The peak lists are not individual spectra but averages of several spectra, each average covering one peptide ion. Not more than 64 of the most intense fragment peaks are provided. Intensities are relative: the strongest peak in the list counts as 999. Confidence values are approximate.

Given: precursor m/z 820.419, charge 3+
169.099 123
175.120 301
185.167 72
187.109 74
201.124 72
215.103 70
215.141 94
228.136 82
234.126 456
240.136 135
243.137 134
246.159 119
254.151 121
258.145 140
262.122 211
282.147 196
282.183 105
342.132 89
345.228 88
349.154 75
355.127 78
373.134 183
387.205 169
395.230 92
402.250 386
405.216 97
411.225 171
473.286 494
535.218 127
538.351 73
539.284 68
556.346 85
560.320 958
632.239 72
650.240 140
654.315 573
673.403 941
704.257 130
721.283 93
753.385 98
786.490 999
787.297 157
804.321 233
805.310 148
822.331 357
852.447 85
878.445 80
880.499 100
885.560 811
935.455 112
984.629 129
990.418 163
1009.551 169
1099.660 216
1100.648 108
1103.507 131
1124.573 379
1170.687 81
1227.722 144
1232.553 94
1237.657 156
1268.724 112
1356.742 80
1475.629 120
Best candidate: [+57.0215]-GFSGEDATPALEGADVVLISAGVAR [98%]
Mods: carbamidomethylation on the N-terminus
Calculated monoisotopic mass: 2458.2340 Da
Matched intensity: 72%
From protein: Malate dehydrogenase (mdh, P61889)
Position in protein: 57-81
Order not fixed by the main ion series: G1-F2, G4-E5, P9-A10
Peak assignments: 169.099 -> int PA, 175.120 -> y1, 187.109 -> int DV-CO, 201.124 -> int IS, 215.103 -> int DV, 215.141 -> int LE-CO, 228.136 -> int AGV, 234.126 -> a2, 243.137 -> int LE, 246.159 -> y2, 262.122 -> b2, 282.183 -> int PAL, 345.228 -> y3, 349.154 -> b3, 373.134 -> int GEDA, 402.250 -> y4, 411.225 -> int PALE, 473.286 -> y5, 535.218 -> b5, 539.284 -> int PALEGA, 560.320 -> y6, 632.239 -> b6-H2O, 650.240 -> b6, 673.403 -> y7, 721.283 -> b7, 786.490 -> y8, 804.321 -> b8-H2O, 822.331 -> b8, 885.560 -> y9, 984.629 -> y10, 990.418 -> b10, 1099.660 -> y11, 1100.648 -> y11 isotope, 1103.507 -> b11, 1170.687 -> y12, 1227.722 -> y13, 1232.553 -> b12, 1356.742 -> y14, 1475.629 -> b15

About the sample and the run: The sample is from Escherichia coli. Ion dissociation was performed by HCD.